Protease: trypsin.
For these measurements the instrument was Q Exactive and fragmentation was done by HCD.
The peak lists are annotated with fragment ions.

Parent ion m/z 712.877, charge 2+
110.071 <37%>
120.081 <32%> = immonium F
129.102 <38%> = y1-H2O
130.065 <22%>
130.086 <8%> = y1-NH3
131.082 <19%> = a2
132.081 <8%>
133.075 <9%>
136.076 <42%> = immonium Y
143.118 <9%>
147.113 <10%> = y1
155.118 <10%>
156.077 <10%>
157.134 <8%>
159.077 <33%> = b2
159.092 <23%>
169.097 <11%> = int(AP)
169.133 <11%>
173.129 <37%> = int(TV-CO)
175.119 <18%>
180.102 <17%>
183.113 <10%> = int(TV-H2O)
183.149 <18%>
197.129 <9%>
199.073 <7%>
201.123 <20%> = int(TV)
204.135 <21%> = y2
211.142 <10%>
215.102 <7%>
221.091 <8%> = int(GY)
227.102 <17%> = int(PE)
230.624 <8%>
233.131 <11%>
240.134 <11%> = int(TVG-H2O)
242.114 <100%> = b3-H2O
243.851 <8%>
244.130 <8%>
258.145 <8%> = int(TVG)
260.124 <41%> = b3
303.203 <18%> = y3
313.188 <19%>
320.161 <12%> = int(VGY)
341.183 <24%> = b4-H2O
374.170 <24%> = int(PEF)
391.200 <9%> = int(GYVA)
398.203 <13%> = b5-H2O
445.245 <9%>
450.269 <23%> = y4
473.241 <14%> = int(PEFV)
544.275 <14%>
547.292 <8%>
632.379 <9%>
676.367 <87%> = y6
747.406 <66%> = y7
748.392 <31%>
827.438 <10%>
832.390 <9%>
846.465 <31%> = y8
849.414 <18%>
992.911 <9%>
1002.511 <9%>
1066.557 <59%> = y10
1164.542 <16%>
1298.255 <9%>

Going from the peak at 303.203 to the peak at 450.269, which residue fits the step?
They sit 147.066 apart, and that matches phenylalanine (F) (residue mass 147.068).

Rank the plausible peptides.
SATVGYVAPEFVGK (very high, 99%)

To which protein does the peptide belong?
NAD-specific glutamate dehydrogenase (VDGE_05703, A0A444S7R6), residues 92 to 105 (other genes whose proteins hold it: 1).

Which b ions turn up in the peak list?
b2 and b3.